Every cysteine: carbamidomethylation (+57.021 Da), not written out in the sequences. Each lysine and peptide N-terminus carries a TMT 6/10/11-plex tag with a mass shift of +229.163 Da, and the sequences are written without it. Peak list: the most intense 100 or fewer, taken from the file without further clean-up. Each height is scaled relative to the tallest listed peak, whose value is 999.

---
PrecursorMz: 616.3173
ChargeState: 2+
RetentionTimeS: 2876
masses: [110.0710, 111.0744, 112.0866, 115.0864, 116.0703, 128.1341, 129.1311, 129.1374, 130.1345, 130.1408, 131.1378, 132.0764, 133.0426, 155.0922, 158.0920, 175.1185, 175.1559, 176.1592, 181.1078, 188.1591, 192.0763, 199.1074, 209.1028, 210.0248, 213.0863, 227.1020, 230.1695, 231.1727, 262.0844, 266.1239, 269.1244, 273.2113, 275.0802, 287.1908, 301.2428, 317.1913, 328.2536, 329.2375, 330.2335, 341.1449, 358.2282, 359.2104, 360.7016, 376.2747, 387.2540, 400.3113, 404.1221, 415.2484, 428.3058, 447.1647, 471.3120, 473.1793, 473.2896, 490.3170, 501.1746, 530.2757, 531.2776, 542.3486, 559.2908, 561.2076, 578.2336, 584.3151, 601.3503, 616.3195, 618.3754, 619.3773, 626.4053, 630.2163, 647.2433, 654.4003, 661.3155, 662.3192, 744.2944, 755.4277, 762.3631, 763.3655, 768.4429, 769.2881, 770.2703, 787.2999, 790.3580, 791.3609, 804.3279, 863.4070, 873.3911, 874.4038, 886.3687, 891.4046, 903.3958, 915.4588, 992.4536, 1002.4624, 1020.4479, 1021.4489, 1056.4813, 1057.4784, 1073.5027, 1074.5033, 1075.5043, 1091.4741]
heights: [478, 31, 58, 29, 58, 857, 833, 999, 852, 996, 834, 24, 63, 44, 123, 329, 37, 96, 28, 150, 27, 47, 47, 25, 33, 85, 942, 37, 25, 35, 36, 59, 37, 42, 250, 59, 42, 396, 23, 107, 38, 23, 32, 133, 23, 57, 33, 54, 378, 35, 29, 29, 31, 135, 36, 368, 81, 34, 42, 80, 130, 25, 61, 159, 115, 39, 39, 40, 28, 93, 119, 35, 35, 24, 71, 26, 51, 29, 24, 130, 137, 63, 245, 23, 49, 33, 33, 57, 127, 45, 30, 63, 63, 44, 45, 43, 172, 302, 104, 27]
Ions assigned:
y1: 175.12
y4: 578.23
y6: 804.33
y7: 903.40
b1: 329.24
b2: 428.31
b4: 654.40
b5: 768.44
y1-NH3: 158.09
y3-NH3: 447.16
y4-NH3: 561.21
y6-NH3: 787.30
y7-NH3: 886.37
a1: 301.24
a2: 400.31
a4: 626.41
precursor++: 616.32
PEN internal: 341.14
ENC internal: 404.12
PENC internal: 501.17
PENCE internal: 630.22
R-NH3 immonium: 112.09
C(cam) immonium: 133.04
cleaved tag: 230.17
reporter ion: 128.13
reporter ion: 129.13
reporter ion: 129.14
reporter ion: 130.13
reporter ion: 130.14
reporter ion: 131.14
cleaved tag M+1: 231.17
Call: VVPENCER
Posterior probability: 0.99
Runners-up: none
Mods: only the fixed ones; Precursor error: -2.4 ppm; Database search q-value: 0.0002; Neutral mass: 1230.620 Da; Order not shown by the fragments: P3-E4, C6-E7
Apparently also in the isolation window: GQDMETEAHQNK (3+), giving y1 376.27, b2 415.25, y2 490.32, b3 530.28, y3 618.38, b4 661.32, b5 790.36, b6 891.40, b7 1020.45

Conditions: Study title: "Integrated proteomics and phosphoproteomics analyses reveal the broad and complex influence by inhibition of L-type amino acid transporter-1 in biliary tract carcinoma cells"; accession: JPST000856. organism=Homo sapiens. Experimental condition: strain: KKU-213; material: biliary tract cancer cells; extract: whole proteome. Protease: trypsin. What were the spectra measured on? Q Exactive.